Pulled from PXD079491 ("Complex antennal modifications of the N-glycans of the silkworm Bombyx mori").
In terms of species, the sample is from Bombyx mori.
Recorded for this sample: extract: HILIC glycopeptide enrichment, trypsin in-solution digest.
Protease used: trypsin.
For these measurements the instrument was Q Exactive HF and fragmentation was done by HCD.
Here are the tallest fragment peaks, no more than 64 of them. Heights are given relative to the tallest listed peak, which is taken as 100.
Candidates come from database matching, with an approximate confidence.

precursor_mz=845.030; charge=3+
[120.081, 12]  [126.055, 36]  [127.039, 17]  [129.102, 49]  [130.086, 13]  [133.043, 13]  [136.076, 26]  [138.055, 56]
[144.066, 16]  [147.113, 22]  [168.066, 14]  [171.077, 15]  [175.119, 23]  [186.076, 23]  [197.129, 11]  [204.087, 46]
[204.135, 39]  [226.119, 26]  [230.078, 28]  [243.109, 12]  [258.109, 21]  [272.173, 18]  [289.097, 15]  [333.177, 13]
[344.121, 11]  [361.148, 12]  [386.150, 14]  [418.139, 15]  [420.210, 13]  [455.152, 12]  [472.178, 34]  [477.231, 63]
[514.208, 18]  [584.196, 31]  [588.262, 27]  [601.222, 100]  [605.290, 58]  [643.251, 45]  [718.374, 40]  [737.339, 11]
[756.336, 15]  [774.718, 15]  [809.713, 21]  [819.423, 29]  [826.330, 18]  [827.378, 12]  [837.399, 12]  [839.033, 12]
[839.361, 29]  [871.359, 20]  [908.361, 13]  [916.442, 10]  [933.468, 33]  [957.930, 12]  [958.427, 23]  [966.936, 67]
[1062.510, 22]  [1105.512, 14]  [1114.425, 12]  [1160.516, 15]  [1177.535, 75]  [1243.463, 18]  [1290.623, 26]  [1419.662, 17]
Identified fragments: 129.102 y1-H2O, 130.086 y1-NH3, 133.043 imm(C(cam)), 147.113 y1, 204.135 y2, 226.119 int. PQ, 230.078 b2, 243.109 int. NQ, 258.109 int. QE, 289.097 int. QC[Carbamidomethyl], 333.177 y3, 344.121 b3, 386.150 int. PQC[Carbamidomethyl], 418.139 int. C[Carbamidomethyl]QE, 420.210 y4, 455.152 b4-NH3, 472.178 b4, 477.231 y5, 514.208 int. PQC[Carbamidomethyl]Q, 584.196 b5-NH3, 588.262 y6-NH3, 601.222 b5, 605.290 y6, 643.251 int. PQC[Carbamidomethyl]QE, 718.374 y7, 756.336 int. PQC[Carbamidomethyl]QEI, 819.423 y8, 826.330 b7, 839.033 parent-H2O+++, 839.361 parent-NH3+++, 916.442 y9-NH3, 933.468 y9, 957.930 y17-H2O++, 958.427 y17-NH3++, 966.936 y17++, 1062.510 y10, 1114.425 b9, 1160.516 y11-NH3, 1177.535 y11, 1243.463 b10, 1290.623 y12, 1419.662 y13
First choice: NDNQEPQC[Carbamidomethyl]QEIDENTIQGSEGK
Estimated confidence: 0.99
PTMs: carbamidomethylation on C8; Formula: C99H157N31O45S; Calculated mass: 2532.0671 Da; Intensity explained: 72%; Precursor neutral mass: 2532.068 Da